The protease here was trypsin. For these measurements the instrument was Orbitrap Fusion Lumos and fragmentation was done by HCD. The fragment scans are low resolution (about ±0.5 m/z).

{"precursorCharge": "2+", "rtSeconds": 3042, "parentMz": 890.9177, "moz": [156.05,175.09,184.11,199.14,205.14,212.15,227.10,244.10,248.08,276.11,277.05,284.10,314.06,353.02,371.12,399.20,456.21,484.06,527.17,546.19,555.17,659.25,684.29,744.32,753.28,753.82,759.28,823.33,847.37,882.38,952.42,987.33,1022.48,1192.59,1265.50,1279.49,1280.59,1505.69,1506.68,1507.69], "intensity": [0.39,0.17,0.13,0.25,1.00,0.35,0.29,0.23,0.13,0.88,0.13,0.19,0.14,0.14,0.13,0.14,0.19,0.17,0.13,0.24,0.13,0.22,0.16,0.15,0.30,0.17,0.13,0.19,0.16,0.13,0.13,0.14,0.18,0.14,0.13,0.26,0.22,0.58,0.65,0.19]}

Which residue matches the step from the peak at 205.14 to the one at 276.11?
The step is 70.97; alanine (A) has residue mass 71.04 and matches it.

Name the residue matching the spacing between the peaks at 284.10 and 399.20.
The peaks are 115.10 apart, matching aspartate (D) with residue mass 115.03.

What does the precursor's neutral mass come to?
M = (m/z − 1.00728) × 2 = 1779.821 Da.

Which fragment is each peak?
156.05 -> y1+ +H, 284.10 -> y2+ +K, 399.20 -> y3+ +D, 546.19 -> y4+ +F, 659.25 -> y5+ +L, 1022.48 -> y8+ +AEY, 1192.59 -> y10+ +GL, 1279.49 -> y11+ +S, 1505.69 -> y13+ +PE, 753.28 -> y13++, 205.14 -> b2+ +M[Oxidation]G, 276.11 -> b3+ +A, 759.28 -> b8+, 744.32 -> y13-H2O++, 484.06 -> b5-H2O+, 248.08 -> a3+, 1280.59 -> y11+ 13C, 1506.68 -> y13+ 13C

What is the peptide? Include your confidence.
M[Oxidation]GAPESGLAEYLFDKH
ID confidence: almost certain
Competing matches: -

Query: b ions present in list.
b2, b3 and b8.

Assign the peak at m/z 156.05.
The m/z 156.05 peak is y1+, meaning the last residue (H), charge 1+.